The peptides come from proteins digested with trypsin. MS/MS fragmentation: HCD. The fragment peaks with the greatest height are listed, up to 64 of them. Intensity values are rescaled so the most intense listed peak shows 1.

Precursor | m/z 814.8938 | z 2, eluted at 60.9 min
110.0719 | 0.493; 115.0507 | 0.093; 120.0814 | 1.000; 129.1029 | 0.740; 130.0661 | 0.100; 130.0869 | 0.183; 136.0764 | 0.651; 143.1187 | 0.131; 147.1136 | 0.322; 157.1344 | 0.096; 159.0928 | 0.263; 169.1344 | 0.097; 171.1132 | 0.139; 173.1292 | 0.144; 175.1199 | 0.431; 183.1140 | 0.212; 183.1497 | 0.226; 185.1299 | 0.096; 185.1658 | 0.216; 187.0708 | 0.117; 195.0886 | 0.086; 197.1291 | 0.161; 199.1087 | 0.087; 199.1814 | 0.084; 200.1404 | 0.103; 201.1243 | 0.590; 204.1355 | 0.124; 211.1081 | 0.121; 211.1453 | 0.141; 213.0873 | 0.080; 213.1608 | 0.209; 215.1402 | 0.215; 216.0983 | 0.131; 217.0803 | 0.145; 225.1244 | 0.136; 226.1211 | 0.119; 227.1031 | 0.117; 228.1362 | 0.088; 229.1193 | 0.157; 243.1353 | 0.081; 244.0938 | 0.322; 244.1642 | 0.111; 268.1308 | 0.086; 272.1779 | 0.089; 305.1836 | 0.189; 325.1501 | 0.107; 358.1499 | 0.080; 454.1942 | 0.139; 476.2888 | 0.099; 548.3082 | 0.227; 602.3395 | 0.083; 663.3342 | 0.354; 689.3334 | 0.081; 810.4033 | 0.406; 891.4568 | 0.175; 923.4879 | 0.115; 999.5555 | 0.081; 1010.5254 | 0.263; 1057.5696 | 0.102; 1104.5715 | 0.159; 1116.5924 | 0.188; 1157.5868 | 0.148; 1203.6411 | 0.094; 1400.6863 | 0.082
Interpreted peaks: {"147.11": "y1 +K", "204.14": "y2 +G", "305.18": "y3 +T", "548.31": "y6 +GSV", "663.33": "y7 +D", "810.40": "y8 +F", "923.49": "y9 +I", "1010.53": "y10 +S", "1157.59": "y11 +F", "1400.69": "y14 +GGE", "229.12": "b2 +EV", "129.10": "y1-18", "130.09": "y1-17", "211.11": "b2-18", "268.13": "b3-18", "325.15": "b4-18", "454.19": "b5-18", "201.12": "a2", "244.09": "int(GGE)", "120.08": "immonium F"}
Likeliest peptide: EVGGEFSIFDGSVTGK (0.99)
Modifications: none
Calculated monoisotopic mass: 1627.7730 Da
Precursor mass error: +0.0 ppm
Matched intensity: 45%
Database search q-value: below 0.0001
Stretches of unproven order: E1-V2, G3-E5, G11-V13